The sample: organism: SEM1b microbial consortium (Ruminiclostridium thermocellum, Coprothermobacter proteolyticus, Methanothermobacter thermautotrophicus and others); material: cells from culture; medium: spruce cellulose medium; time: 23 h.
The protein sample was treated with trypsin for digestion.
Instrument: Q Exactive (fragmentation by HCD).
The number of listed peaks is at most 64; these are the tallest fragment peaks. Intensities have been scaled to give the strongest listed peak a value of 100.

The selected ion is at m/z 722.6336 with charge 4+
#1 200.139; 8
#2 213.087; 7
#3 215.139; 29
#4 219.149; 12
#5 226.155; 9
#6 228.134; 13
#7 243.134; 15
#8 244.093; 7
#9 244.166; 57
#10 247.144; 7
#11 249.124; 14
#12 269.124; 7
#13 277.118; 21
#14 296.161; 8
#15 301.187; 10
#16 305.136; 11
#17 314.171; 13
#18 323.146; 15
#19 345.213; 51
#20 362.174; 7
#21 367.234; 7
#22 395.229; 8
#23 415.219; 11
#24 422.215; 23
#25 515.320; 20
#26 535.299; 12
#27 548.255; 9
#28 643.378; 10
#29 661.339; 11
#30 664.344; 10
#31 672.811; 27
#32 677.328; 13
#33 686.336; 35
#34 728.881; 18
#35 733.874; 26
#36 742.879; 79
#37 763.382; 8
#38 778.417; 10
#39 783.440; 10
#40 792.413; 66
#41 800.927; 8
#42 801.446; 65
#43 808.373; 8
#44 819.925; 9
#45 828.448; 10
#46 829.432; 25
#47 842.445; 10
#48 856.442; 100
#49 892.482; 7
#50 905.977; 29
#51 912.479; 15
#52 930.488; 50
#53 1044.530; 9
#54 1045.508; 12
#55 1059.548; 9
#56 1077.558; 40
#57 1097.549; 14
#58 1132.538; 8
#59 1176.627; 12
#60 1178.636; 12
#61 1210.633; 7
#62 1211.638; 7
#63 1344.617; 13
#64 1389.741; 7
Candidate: HGQVLETTDRFSLVQVFEGTQGLTPK
Assignment confidence: almost certain
PTMs: none
Explained intensity: 73%
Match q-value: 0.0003
Protein match: V-type ATP synthase beta chain (atpB, B5Y8B6)
Residues: 40-65
Species: Coprothermobacter proteolyticus
Measured neutral mass: 2886.505 Da
Identified fragments: 856.442 b15^2+, 742.879 b13^2+, 792.413 b14^2+, 801.446 y8, 244.166 y2, 345.213 y3, 930.488 y9, 1077.558 y10, 686.336 b12^2+, 905.977 b16^2+, 215.139 int(LT), 733.874 b13-H2O^2+, 422.215 b4, 277.118 int(FE), 515.320 y5, 243.134 int(LE), 323.146 b3, 912.479 y9-H2O, 249.124 int(FE-CO), 228.134 int(QV), 677.328 b12-H2O^2+, 535.299 b5, 1176.627 y11, 219.149 int(VF-CO), 305.136 b3-H2O, 643.378 y6, 664.344 b6, 783.440 y8-H2O, 226.155 y2-H2O, 1059.548 y10-H2O, 200.139 int(QV-CO), 247.144 int(VF)